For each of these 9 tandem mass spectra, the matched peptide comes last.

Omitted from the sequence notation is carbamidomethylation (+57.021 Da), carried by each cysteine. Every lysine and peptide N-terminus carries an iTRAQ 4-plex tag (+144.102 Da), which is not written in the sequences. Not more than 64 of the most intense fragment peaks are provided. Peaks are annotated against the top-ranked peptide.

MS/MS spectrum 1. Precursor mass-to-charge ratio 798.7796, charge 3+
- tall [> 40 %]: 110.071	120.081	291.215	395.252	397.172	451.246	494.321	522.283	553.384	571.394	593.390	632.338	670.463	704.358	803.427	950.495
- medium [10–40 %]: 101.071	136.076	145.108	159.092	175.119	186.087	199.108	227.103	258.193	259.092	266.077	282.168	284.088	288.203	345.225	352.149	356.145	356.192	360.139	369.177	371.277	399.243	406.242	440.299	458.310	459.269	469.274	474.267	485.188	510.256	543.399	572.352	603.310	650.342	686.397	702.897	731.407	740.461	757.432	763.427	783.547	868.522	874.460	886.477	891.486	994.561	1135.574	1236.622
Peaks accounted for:
- 291.215: y1 +K
- 451.246: y2 +C
- 522.283: y3 +A
- 650.342: y4 +Q
- 763.427: y5 +I
- 891.486: y6 +Q
- 258.193: b1 +L
- 371.277: b2 +L
- 458.310: b3 +S
- 571.394: b4 +L
- 670.463: b5 +V
- 783.547: b6 +I
- 702.897: b11 2+
- 874.460: y6-NH3
- 440.299: b3-H2O
- 553.384: b4-H2O
- 543.399: a4
- 356.145: PEE internal
- 469.274: VQIQ internal
- 485.188: PEEE internal
- 101.071: imm. Q
- 110.071: imm. H
- 145.108: intact tag
Call: LLSLVIHPEEEVQIQACK 99%

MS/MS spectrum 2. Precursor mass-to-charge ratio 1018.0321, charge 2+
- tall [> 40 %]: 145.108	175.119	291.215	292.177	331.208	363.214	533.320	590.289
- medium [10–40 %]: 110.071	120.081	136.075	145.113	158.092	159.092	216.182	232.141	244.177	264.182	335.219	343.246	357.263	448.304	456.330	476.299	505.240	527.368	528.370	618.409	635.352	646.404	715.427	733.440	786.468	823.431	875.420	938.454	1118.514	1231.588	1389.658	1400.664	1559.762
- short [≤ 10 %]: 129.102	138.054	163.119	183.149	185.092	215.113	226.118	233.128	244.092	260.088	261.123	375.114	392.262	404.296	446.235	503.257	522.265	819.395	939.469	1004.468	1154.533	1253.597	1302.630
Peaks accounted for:
- 175.119: y1 +R
- 232.141: y2 +G
- 331.208: y3 +V
- 446.235: y4 +D
- 503.257: y5 +G
- 590.289: y6 +S
- 875.420: y9 +AVD
- 1004.468: y10 +E
- 1118.514: y11 +N
- 1231.588: y12 +I
- 1302.630: y13 +A
- 1389.658: y14 +S
- 1559.762: y16 +GI
- 292.177: b1 +F
- 363.214: b2 +A
- 476.299: b3 +L
- 533.320: b4 +G
- 646.404: b5 +I
- 733.440: b6 +S
- 158.092: y1-NH3
- 215.113: y2-NH3
- 715.427: b6-H2O
- 786.468: b7-H2O
- 264.182: a1
- 335.219: a2
- 448.304: a3
- 618.409: a5
- 244.092: NE internal
- 260.088: DSG internal
- 375.114: DSGD internal
- 120.081: imm. F
- 145.108: intact tag
Call: FALGISAINEAVDSGDVGR 99%

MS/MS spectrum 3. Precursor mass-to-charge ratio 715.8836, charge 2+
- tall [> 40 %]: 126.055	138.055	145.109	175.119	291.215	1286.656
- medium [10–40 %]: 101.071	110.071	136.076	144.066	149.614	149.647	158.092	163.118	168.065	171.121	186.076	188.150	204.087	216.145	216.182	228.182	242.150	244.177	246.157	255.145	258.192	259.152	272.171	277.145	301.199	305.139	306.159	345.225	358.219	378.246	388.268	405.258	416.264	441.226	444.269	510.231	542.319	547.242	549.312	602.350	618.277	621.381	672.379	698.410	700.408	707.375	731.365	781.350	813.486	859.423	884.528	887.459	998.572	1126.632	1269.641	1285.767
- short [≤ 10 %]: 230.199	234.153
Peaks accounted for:
- 175.119: y1 +R
- 246.157: y2 +A
- 345.225: y3 +V
- 700.408: y6 +QQV
- 813.486: y7 +L
- 884.528: y8 +A
- 998.572: y9 +N
- 1126.632: y10 +Q
- 305.139: b1 +C
- 547.242: b3 +QN
- 618.277: b4 +A
- 731.365: b5 +L
- 859.423: b6 +Q
- 158.092: y1-NH3
- 277.145: a1
- 707.375: precursor-NH3 2+
- 101.071: imm. Q
- 145.109: intact tag
Call: CQNALQQVVAR 99%

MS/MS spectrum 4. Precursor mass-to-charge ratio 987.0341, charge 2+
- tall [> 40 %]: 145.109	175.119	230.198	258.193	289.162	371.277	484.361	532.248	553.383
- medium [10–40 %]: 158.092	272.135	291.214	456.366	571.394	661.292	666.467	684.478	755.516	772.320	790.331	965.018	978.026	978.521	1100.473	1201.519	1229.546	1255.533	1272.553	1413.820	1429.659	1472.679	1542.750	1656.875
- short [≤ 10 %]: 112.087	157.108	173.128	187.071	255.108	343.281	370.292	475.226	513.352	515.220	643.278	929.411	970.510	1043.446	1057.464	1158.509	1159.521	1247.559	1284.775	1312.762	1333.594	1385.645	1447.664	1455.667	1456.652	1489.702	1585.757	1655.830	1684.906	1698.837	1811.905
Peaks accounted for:
- 175.119: y1 +R
- 289.162: y2 +N
- 475.226: y4 +GE
- 532.248: y5 +G
- 661.292: y6 +E
- 790.331: y7 +E
- 1489.702: y14
- 258.193: b1 +I
- 371.277: b2 +L
- 484.361: b3 +I
- 571.394: b4 +S
- 684.478: b5 +L
- 755.516: b6 +A
- 1312.762: b11
- 1684.906: b15
- 157.108: y1-H2O
- 158.092: y1-NH3
- 272.135: y2-NH3
- 515.220: y5-NH3
- 643.278: y6-H2O
- 772.320: y7-H2O
- 929.411: y8-NH3
- 1043.446: y9-NH3
- 1100.473: y10-NH3
- 1201.519: y11-NH3
- 1272.553: y12-NH3
- 1385.645: y13-NH3
- 1472.679: y14-NH3
- 1585.757: y15-NH3
- 1698.837: y16-NH3
- 553.383: b4-H2O
- 666.467: b5-H2O
- 230.198: a1
- 343.281: a2
- 456.366: a3
- 1284.775: a11
- 978.026: precursor-H2O 2+
- 978.521: precursor-NH3 2+
- 187.071: EG internal
- 112.087: imm. R-NH3
- 145.109: intact tag
Call: ILISLATGNREEGGENR 99%

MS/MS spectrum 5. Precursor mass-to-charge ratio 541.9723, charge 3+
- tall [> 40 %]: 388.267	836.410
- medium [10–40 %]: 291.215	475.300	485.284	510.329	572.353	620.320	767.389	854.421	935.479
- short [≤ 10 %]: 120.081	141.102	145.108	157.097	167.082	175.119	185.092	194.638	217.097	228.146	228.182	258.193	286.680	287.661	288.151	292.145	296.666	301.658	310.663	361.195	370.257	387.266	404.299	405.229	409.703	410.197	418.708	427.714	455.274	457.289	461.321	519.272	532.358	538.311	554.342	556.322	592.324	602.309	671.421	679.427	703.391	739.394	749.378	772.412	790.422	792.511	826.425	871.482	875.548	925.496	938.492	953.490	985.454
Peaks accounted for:
- 291.215: y1 +K
- 388.267: y2 +P
- 194.638: y2 2+
- 475.300: y3 +S
- 572.353: y4 +P
- 286.680: y4 2+
- 671.421: y5 +V
- 258.193: b1 +I
- 405.229: b2 +M[Oxidation]
- 519.272: b3 +N
- 620.320: b4 +T
- 767.389: b5 +F
- 854.421: b6 +S
- 953.490: b7 +V
- 370.257: y2-H2O
- 457.289: y3-H2O
- 554.342: y4-H2O
- 455.274: b3-CH4SO
- 556.322: b4-CH4SO
- 602.309: b4-H2O
- 703.391: b5-CH4SO
- 749.378: b5-H2O
- 790.422: b6-CH4SO
- 836.410: b6-H2O
- 935.479: b7-H2O
- 592.324: a4
- 739.394: a5
- 826.425: a6
- 925.496: a7
- 157.097: PS-CO internal
- 167.082: PS-H2O internal
- 185.092: PS internal
- 120.081: imm. F
- 145.108: intact tag
Call: IM[Oxidation]NTFSVVPSPK 99%

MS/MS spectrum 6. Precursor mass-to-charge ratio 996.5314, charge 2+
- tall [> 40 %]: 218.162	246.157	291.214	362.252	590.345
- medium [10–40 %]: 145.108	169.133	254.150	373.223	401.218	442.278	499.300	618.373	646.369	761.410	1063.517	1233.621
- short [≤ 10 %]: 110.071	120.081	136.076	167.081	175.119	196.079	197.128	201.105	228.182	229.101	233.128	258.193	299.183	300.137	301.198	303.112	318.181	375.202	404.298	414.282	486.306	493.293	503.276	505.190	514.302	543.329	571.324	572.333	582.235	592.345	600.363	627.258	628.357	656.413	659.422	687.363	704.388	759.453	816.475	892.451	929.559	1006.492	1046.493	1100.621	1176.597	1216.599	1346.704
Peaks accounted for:
- 291.214: y1 +K
- 362.252: y2 +A
- 493.293: y3 +M
- 590.345: y4 +P
- 704.388: y5 +N
- 761.410: y6 +G
- 892.451: y7 +M
- 1006.492: y8 +N
- 1063.517: y9 +G
- 1176.597: y10 +L
- 1233.621: y11 +G
- 1346.704: y12 +I
- 246.157: b1 +T
- 442.278: b3 +PV
- 499.300: b4 +G
- 646.369: b5 +F
- 759.453: b6 +I
- 816.475: b7 +G
- 929.559: b8 +L
- 1100.621: b10 +GN
- 572.333: y4-H2O
- 687.363: y5-NH3
- 1046.493: y9-NH3
- 1216.599: y11-NH3
- 628.357: b5-H2O
- 218.162: a1
- 414.282: a3
- 618.373: a5
- 169.133: PV-CO internal
- 197.128: PV internal
- 201.105: PM-CO internal
- 229.101: PM internal
- 254.150: PVG internal
- 300.137: PMA internal
- 303.112: GNM internal
- 318.181: GFI internal
- 375.202: GFIG internal
- 401.218: PVGF internal
- 514.302: PVGFI internal
- 571.324: PVGFIG internal
- 120.081: imm. F
- 145.108: intact tag
Call: TPVGFIGLGNMGNPMAK 99%

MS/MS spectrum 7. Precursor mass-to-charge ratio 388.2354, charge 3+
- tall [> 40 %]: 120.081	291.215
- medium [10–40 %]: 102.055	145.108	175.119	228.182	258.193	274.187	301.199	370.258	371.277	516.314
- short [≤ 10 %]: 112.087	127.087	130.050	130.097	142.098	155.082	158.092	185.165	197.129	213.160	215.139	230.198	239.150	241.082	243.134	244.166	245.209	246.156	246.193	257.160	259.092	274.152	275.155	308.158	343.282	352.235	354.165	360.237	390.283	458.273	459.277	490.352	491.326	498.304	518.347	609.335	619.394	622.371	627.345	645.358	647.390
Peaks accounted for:
- 175.119: y1 +R
- 274.187: y2 +V
- 516.314: y4 +EL
- 645.358: y5 +E
- 258.193: b1 +L
- 371.277: b2 +L
- 518.347: b3 +F
- 647.390: b4 +E
- 158.092: y1-NH3
- 257.160: y2-NH3
- 498.304: y4-H2O
- 627.345: y5-H2O
- 230.198: a1
- 343.282: a2
- 490.352: a3
- 619.394: a4
- 185.165: LV-CO internal
- 213.160: LV internal
- 215.139: EL-CO internal
- 241.082: EE-H2O internal
- 243.134: EL internal
- 259.092: EE internal
- 102.055: imm. E
- 112.087: imm. R-NH3
- 120.081: imm. F
- 145.108: intact tag
Call: LLFEELVR 99%

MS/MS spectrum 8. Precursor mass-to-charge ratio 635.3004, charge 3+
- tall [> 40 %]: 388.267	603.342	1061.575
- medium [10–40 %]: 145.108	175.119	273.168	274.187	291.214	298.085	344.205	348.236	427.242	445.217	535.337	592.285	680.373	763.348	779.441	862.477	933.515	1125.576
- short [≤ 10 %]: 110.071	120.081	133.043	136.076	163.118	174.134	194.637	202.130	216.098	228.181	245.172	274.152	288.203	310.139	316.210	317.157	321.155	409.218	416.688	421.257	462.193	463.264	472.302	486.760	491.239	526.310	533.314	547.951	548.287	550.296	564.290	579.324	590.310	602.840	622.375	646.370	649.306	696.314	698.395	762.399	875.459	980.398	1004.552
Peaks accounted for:
- 291.214: y1 +K
- 388.267: y2 +P
- 194.637: y2 2+
- 535.337: y3 +F
- 202.130: b1 +G
- 317.157: b2 +D
- 445.217: b3 +Q
- 592.285: b4 +F
- 649.306: b5 +G
- 763.348: b6 +N
- 980.398: b8 +CG
- 274.187: y1-NH3
- 646.370: y4-NH3
- 174.134: a1
- 564.290: a4
- 120.081: imm. F
- 133.043: imm. C(cam)
- 145.108: intact tag
Call: GDQFGNCGSSSQFPK 99%

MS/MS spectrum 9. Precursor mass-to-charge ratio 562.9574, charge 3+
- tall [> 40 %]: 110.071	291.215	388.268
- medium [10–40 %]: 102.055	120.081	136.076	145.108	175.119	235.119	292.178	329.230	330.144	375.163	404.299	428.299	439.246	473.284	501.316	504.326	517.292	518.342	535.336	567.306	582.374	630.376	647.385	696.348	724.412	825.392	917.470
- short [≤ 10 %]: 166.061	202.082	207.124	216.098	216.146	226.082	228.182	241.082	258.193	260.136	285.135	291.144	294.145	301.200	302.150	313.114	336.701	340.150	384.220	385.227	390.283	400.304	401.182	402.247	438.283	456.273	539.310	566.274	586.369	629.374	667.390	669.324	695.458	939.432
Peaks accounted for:
- 291.215: y1 +K
- 404.299: y2 +L
- 518.342: y3 +N
- 647.385: y4 +E
- 292.178: b1 +F
- 439.246: b2 +F
- 567.306: b3 +Q
- 696.348: b4 +E
- 825.392: b5 +E
- 939.432: b6 +N
- 501.316: y3-NH3
- 629.374: y4-H2O
- 539.310: a3
- 102.055: imm. E
- 120.081: imm. F
- 145.108: intact tag
Call: FFQEENTENLK 99%

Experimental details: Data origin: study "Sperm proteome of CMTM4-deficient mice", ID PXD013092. The sample analysed here came from Mus musculus. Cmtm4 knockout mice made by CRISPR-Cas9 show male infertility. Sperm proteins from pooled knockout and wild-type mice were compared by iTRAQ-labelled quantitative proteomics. Sample details: material: sperm; itraq mix: Cmtm4 knockout and wild type. Digestion of the proteins employed trypsin. Measured on Q Exactive.